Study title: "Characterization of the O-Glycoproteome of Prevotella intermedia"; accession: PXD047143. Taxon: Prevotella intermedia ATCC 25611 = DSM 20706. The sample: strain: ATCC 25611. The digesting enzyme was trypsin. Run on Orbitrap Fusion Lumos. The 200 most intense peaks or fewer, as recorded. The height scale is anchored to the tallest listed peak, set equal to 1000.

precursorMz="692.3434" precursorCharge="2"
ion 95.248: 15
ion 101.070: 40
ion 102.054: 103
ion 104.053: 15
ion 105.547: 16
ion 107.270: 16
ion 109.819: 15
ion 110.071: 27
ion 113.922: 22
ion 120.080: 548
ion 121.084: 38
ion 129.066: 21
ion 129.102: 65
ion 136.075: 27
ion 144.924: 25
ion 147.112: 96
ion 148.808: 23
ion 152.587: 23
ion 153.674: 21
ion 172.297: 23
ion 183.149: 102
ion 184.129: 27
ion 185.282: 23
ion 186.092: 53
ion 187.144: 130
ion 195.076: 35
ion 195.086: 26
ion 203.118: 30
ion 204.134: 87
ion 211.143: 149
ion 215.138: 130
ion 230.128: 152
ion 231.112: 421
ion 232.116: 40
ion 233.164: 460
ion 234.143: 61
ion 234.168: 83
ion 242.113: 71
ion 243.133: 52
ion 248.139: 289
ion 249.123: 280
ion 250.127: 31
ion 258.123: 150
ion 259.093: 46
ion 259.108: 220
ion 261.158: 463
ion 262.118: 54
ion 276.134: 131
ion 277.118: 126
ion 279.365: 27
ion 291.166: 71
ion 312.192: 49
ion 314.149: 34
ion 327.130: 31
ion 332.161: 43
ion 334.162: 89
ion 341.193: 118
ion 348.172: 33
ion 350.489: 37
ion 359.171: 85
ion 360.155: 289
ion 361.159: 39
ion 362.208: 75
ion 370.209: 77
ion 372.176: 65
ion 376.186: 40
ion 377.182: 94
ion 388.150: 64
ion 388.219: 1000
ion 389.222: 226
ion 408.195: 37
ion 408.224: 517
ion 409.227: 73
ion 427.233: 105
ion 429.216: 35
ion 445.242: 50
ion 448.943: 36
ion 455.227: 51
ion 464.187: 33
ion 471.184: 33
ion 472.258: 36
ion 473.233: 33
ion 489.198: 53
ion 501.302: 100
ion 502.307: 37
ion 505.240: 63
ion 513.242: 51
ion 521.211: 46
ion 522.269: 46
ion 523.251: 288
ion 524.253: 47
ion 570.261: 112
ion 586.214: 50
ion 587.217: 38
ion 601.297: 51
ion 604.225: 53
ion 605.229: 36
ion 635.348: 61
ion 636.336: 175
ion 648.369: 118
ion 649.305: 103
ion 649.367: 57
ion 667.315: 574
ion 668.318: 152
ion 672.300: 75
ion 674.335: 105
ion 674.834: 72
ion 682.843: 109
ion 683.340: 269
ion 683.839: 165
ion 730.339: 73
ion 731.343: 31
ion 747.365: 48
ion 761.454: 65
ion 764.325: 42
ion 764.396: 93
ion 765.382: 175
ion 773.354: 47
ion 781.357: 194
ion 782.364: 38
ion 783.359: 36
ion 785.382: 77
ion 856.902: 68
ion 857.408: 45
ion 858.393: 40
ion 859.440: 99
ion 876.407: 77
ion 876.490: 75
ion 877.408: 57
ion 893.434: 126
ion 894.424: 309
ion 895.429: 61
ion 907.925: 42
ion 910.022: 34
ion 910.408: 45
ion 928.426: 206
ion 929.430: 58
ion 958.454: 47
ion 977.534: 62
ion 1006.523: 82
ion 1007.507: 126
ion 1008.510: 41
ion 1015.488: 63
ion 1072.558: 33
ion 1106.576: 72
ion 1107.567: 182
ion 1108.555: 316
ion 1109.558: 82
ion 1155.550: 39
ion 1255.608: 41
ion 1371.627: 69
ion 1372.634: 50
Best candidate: QFTLEELN[+0.9840]FGGK
ID confidence: high
Molecular formula: C63H94N14O21 | Calculated monoisotopic mass: 1382.6718 Da | Precursor mass error: +0.3 ppm | Cleavages seen: 11 of 11 | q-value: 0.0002 | Observed mass: 1382.672 Da
Peak annotations: 101.070 a1+; 102.054 immonium E; 120.080 immonium F; 121.084 immonium F iso1; 129.102 y1-H2O+; 147.112 y1+; 204.134 y2+; 248.139 a2+; 258.123 b2-H2O+; 259.108 b2-NH3+; 261.158 y3+; 262.118 int(FGG); 276.134 b2+; 359.171 b3-H2O+; 360.155 b3-NH3+; 361.159 b3-NH3+ iso1; 362.208 int(FTL); 372.176 int(LEE); 376.186 int(LN[+0.9840]F); 377.182 b3+; 408.224 y4+; 409.227 y4+ iso1; 472.258 b4-H2O+; 473.233 b4-NH3+; 523.251 y5+; 524.253 y5+ iso1; 601.297 b5-H2O+; 636.336 y6+; 683.340 parent-H2O++; 683.839 parent-H2O++ iso1; 730.339 b6-H2O+; 731.343 b6-H2O+ iso1; 747.365 y7-H2O+; 765.382 y7+; 876.407 y8-H2O+; 877.408 y8-H2O+ iso1; 894.424 y8+; 895.429 y8+ iso1; 958.454 b8-H2O+; 1007.507 y9+; 1008.510 y9+ iso1; 1108.555 y10+; 1109.558 y10+ iso1; 1255.608 y11+